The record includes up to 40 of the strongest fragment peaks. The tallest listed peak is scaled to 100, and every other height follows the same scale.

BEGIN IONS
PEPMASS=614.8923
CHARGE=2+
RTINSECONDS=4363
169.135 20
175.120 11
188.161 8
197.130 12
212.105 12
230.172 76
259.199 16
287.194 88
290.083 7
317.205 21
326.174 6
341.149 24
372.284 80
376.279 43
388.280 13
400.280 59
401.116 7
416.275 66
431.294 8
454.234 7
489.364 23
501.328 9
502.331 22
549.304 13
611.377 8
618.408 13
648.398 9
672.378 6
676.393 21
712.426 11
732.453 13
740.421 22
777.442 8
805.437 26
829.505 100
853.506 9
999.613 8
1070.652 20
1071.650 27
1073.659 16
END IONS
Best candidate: [+229.1629]-GIPNEIK[+229.1629]
Match probability: 0.99
Other contenders: -
Monoisotopic mass: 1227.7593 Da | Precursor mass error: +8.8 ppm | Share of listed intensity explained: 63% | Bond coverage: 6 of 6 | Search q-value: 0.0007 | Protein's organism: Desulfitobacterium hafniense | Observed mass: 1227.770 Da
Identified fragments: 212.105 (PN internal), 230.172 (whole tag), 259.199 (a1), 287.194 (b1), 341.149 (PNE internal), 372.284 (a2), 376.279 (y1), 400.280 (b2), 454.234 (IPNE internal), 489.364 (y2), 611.377 (b4), 618.408 (y3), 712.426 (a5), 732.453 (y4), 740.421 (b5), 829.505 (y5), 853.506 (b6)

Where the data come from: The sample was obtained from Desulfitobacterium hafniense DCB-2. Sample conditions: strain: DCB-2; material: cells; extract: OFF-Gel peptide fraction; fraction: 07. The sample was digested using trypsin. How were the spectra acquired? On Orbitrap Fusion Lumos, using HCD.